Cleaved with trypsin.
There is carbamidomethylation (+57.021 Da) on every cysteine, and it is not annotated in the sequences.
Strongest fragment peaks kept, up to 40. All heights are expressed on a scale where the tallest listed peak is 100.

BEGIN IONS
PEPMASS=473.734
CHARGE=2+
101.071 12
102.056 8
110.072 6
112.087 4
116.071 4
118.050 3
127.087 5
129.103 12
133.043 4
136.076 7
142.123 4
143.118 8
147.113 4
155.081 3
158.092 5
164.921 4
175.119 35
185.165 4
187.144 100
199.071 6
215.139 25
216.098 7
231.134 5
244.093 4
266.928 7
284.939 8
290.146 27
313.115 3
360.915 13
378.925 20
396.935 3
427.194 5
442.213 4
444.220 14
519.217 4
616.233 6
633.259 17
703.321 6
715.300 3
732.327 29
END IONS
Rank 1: TLVNNDDR
Estimated probability: 0.99
Alternative assignments: -
Modifications: none
Molecular formula: C37H63N13O16
Explained intensity: 57%
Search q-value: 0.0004
Neutral mass: 945.453 Da
Order not fixed by the main ion series: T1-L2, N5-D6
Peaks accounted for: 112.09 is Imm-R-17, 158.09 is y1-17, 175.12 is y1, 187.14 is a2, 215.14 is b2, 290.15 is y2, 519.22 is y4, 616.23 is y5-17, 633.26 is y5, 715.30 is y6-17, 732.33 is y6